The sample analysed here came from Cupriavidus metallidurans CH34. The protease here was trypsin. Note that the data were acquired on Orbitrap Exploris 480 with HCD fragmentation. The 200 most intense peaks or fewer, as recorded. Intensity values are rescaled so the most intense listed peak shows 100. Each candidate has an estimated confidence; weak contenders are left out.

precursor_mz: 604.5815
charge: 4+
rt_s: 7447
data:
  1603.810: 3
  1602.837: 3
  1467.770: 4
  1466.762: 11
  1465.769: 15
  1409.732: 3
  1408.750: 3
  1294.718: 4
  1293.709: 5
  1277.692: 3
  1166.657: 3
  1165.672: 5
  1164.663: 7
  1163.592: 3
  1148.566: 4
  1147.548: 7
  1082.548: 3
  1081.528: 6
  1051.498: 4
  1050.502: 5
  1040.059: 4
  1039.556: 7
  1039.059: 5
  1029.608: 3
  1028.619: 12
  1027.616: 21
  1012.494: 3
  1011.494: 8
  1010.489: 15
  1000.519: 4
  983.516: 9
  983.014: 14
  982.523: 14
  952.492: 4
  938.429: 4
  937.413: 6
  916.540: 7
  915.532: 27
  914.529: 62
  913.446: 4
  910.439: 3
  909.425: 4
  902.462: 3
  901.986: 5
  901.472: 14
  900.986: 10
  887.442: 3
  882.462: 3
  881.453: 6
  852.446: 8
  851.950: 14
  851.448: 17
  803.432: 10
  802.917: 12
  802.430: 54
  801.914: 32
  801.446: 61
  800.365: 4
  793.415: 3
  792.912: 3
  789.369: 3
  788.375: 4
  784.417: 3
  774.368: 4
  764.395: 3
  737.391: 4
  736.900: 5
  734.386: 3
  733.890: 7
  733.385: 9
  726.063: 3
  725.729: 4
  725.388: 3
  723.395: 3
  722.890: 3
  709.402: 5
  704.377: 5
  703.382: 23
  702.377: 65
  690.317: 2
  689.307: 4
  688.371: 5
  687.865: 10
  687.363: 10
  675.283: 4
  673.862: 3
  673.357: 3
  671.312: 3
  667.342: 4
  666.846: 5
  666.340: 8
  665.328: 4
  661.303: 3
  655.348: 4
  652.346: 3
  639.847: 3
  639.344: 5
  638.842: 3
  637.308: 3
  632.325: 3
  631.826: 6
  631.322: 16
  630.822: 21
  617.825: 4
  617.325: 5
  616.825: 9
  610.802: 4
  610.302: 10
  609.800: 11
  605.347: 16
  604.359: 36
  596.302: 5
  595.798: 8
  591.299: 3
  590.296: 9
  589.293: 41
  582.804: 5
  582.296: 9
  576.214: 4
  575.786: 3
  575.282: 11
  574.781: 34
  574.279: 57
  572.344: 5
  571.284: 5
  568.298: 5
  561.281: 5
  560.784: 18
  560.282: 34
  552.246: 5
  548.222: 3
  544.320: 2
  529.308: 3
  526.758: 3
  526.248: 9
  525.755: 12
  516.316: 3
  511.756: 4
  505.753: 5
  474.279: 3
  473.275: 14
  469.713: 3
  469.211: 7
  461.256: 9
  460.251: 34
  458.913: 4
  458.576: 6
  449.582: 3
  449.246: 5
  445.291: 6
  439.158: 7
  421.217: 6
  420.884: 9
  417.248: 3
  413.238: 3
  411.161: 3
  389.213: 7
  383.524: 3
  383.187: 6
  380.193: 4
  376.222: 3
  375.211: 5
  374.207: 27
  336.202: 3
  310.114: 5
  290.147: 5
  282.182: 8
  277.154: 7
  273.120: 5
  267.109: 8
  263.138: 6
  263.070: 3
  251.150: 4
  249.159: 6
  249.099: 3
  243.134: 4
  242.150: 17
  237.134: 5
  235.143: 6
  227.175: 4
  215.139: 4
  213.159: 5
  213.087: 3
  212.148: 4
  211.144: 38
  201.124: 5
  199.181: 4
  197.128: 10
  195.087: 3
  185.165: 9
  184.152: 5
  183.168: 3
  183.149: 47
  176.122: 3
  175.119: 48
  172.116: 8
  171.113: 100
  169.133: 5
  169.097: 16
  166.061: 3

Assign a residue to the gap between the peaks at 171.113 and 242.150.
Here the gap is 71.037, a match for alanine (A) with its residue mass of 71.037.

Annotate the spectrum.
y1 +R 175.119 | y2 +D 290.147 | y3 +V 389.213 | y4 +A 460.251 | y5 +E 589.293 | y6 +L 702.377 | y7 +V 801.446 | y8 +L 914.529 | y9 +L 1027.616 | y10 +H 1164.663 | y11 +E 1293.709 | y12 +D 1408.750 | y13 +G 1465.769 | y13(2+) 733.385 | y14 +H 1602.837 | y14(2+) 801.914 | y15(2+) +V 851.448 | y16(2+) +V 900.986 | y17(2+) +Y 982.523 | y17(3+) 655.348 | y18(2+) +L 1039.059 | y19(3+) +P 725.388 | b2 +GL 171.113 | b3 +A 242.150 | b20(3+) 709.402 | y2-NH3 273.120 | y5-H2O 571.284 | y7-NH3 784.417 | y11-NH3(2+) 638.842 | y14-H2O(2+) 792.912 | internal-AP 169.097 | internal-PL-CO 183.149 | internal-LV-CO 185.165 | internal-HG 195.087 | internal-LL-CO 199.181 | internal-PL 211.144 | internal-LV 213.159 | internal-LE-CO 215.139 | internal-LL 227.175 | internal-YV-CO 235.143 | internal-VH 237.134 | internal-LE 243.134 | internal-EH-H2O 249.099 | internal-LY-CO 249.159 | internal-HL 251.150 | internal-YV 263.138 | internal-EH 267.109 | internal-LY 277.154 | internal-LAP 282.182 | internal-HGD 310.114 | internal-VVH 336.202 | internal-PLY 374.207 | internal-LYV 376.222 | internal-EHL 380.193 | internal-VLEA 413.238 | internal-HGDE 439.158 | internal-PLYV 473.275 | internal-PLYVV 572.344 | b2+i 172.116 | y1+i 176.122 | internal-PL-CO+i 184.152 | internal-PL+i 212.148 | internal-PLY+i 375.211 | y4+i 461.256 | internal-PLYV+i 474.279 | y5+i 590.296 | y5+2i 591.299 | y11-NH3(2+)+i 639.344 | y11-NH3(2+)+2i 639.847 | y6+i 703.382 | y19(3+)+i 725.729 | y19(3+)+2i 726.063 | y13(2+)+i 733.890 | y13(2+)+2i 734.386 | y14-H2O(2+)+i 793.415 | y15(2+)+i 851.950 | y15(2+)+2i 852.446 | y8+i 915.532 | y8+2i 916.540 | y9+i 1028.619 | y18(2+)+i 1039.556 | y18(2+)+2i 1040.059 | y10+i 1165.672 | y11+i 1294.718 | y13+i 1466.762 | y13+2i 1467.770

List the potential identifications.
GLAPLYVVHGDEHLLVLEAVDR (firm)

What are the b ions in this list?
b2, b3 and b20.

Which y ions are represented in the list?
y1, y2, y3, y4, y5, y6, y7, y8, y9, y10, y11, y12, y13, y14, y15, y16, y17, y18 and y19.

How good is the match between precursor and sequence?
That is an error of +0.5 ppm, since the calculated m/z is 604.5812.

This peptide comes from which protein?
DNA polymerase III subunit delta (holA, Q1LJ32), residues 19 to 40.